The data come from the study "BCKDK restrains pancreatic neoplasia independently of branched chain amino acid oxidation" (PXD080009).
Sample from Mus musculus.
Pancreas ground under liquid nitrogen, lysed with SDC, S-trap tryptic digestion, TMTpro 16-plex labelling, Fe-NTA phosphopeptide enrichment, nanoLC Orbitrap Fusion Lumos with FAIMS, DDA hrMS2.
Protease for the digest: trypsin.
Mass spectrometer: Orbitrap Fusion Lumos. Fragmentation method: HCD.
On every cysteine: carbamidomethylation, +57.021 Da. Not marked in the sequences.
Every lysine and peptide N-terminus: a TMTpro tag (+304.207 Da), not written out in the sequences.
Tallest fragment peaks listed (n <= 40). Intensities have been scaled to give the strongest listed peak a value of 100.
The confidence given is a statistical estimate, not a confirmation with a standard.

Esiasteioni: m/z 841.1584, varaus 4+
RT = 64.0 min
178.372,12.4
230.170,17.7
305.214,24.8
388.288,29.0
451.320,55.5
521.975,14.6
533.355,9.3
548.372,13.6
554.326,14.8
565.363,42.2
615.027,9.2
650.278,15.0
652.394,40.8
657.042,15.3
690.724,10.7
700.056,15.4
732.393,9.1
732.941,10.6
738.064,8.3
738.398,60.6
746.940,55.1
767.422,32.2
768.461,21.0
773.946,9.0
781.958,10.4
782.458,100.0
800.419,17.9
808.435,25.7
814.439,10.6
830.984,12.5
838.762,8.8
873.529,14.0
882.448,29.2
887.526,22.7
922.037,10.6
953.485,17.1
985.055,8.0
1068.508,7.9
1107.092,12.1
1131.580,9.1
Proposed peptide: KTARPNSEAPLS[Phospho]GS[Phospho]EDADDSNK - very high
Monoisotopic mass: 3360.6058 Da | Matched intensity: 58% | Protein: Eukaryotic translation initiation factor 5B (Eif5b, Q05D44) | Protein positions: 126-147 | Species: Mus musculus | Precursor neutral mass: 3360.604 Da
Fragment matches: b9++ (782.458), y1 (451.320), b8++ (746.940), y2 (565.363), y3 (652.394), y4 (767.422), y5 (882.448), tag ion (305.214), b11++ (887.526), y6 (953.485), b10+++ (554.326), b9+++ (521.975), b10++ (830.984), b12-H3PO4++ (922.037), b4++ (533.355), b9-NH3++ (773.946), y7 (1068.508)